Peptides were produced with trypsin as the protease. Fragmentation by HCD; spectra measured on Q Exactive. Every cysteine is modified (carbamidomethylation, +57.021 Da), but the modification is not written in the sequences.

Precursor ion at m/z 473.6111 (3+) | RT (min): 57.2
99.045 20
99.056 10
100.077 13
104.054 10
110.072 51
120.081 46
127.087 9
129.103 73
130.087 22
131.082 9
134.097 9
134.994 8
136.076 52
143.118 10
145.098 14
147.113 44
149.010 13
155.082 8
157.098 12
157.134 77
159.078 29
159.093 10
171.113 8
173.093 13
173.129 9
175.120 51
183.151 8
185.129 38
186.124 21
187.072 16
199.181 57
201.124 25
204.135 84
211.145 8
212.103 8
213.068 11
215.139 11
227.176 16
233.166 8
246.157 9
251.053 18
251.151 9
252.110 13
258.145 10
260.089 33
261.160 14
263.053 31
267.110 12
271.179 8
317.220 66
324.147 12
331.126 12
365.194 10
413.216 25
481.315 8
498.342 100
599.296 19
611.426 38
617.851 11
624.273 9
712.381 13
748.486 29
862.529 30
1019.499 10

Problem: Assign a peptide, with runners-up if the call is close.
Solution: IASGDINHLPIIR
Match confidence: 0.99
Other possibilities: nothing close

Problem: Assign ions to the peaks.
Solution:
y1	175.120
y4	498.342
y5	611.426
y6	748.486
y7	862.529
y11 2+	617.851
b2	185.129
y2-NH3	271.179
y4-NH3	481.315
a2	157.134
int(SGD)	260.089
int(ASGD)	331.126
int(INH)	365.194
imm(H)	110.072

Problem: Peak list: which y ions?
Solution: y1, y4, y5, y6, y7 and y11.